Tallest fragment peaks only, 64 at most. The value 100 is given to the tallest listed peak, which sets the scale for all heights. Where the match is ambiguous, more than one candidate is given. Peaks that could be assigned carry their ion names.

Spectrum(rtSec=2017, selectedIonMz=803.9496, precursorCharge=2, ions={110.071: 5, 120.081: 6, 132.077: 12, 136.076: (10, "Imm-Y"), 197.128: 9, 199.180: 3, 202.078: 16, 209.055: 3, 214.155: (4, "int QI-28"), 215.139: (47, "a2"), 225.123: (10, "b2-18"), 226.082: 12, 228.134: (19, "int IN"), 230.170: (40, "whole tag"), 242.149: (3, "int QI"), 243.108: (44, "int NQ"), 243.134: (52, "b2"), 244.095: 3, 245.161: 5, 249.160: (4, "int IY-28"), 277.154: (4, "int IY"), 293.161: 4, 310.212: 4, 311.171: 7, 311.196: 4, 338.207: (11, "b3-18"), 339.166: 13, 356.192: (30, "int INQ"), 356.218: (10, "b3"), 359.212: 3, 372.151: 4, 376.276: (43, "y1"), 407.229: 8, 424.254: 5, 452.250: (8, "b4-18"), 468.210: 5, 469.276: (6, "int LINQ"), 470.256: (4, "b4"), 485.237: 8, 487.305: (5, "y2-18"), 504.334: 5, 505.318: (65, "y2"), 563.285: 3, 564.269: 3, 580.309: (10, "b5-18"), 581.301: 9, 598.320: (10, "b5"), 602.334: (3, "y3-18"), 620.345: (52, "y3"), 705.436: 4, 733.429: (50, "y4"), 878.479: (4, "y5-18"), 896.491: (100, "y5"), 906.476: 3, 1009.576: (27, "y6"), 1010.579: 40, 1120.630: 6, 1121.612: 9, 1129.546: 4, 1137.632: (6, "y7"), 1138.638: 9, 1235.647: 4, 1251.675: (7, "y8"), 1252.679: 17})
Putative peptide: ELINQIYLDEK[TMT6plex]
Confidence: confident, 99%
Modifications: a TMT 6/10/11-plex tag on K11; Molecular formula: C70[13C]4H120N15[15N]O23; Theoretical neutral mass: 1605.8817 Da; Matched intensity: 73%; Bond coverage: 9 of 10; Precursor neutral mass: 1605.885 Da; Order not shown by the fragments: E1-L2

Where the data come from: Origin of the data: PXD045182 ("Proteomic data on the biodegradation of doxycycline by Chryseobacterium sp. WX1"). The sample was obtained from Chryseobacterium sp. P567. Conditions of this sample: strain: WX1; material: cells; time: 24 h; medium: doxycycline degradation medium. Protein cleavage by trypsin. The spectra come from Orbitrap Exploris 480, and fragmentation was by HCD.